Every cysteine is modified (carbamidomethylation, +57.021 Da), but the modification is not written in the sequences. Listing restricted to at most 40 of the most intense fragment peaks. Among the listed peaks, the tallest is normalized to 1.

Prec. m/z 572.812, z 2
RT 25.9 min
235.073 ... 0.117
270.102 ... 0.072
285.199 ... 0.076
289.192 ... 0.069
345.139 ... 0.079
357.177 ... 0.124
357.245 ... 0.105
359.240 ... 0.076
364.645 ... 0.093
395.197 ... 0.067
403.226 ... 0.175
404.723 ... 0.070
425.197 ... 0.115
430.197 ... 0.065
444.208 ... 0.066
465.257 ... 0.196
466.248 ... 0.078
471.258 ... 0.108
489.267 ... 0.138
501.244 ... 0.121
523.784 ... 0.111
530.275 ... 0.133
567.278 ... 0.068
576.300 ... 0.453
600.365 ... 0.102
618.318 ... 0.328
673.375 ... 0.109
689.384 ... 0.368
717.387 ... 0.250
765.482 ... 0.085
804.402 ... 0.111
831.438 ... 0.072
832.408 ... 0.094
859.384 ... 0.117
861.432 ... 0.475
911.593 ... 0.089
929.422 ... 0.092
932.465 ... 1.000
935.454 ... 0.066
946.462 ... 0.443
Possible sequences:
1. VLAGDISAAEAK (confident)
Modified residues: none
Matched intensity: 42%
Precursor neutral mass: 1143.609 Da
Peptide ends: one end was not made by the enzyme
What each peak is: 932.47 -> y10; 861.43 -> y9; 576.30 -> y6; 689.38 -> y7; 489.27 -> y5; 357.18 -> int LAGD; 804.40 -> y8; 471.26 -> y5-H2O

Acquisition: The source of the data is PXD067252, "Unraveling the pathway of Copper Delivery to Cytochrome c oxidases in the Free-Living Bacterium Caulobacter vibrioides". The biological material was derived from Caulobacter vibrioides NA1000. The sample: strain: NA1000; material: whole cells. Cleavage enzyme: trypsin. Spectra from timsTOF Pro.